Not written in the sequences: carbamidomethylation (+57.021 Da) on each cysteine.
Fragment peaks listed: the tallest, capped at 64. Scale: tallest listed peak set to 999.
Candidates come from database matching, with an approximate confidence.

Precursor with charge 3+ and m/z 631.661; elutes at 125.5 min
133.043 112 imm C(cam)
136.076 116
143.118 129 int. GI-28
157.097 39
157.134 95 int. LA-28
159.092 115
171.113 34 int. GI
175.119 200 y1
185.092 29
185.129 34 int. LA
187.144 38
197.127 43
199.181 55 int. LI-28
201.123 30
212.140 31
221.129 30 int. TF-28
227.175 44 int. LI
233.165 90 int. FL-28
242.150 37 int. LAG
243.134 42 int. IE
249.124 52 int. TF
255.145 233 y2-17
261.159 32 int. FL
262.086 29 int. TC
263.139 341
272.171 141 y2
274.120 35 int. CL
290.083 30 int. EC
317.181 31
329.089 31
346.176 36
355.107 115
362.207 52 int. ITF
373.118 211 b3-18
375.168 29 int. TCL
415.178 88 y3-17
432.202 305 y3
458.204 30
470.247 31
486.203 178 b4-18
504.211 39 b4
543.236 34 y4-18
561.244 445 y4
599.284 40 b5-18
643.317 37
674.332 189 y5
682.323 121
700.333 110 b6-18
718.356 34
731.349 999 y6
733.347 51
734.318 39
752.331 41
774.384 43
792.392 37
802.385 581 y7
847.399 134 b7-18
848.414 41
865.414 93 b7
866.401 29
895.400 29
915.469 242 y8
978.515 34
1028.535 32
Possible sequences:
- ETCLITFLLAGIECPR (prob. 0.99)
PTMs: only the fixed ones | Chemical formula: C83H137N21O25S2 | Calculated mass: 1891.9536 Da | Share of listed intensity explained: 76%

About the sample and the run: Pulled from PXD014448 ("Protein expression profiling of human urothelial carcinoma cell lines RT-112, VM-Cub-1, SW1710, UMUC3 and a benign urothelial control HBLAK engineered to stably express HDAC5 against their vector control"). This one is from Homo sapiens. Recorded for this sample: strain: SW1710; material: cultured cells; genotype: empty vector control; health: urothelial carcinoma; medium: DMEM GlutaMAX with 10% fetal calf serum. The enzyme used for digestion was trypsin. For these measurements the instrument was Q Exactive and fragmentation was done by HCD.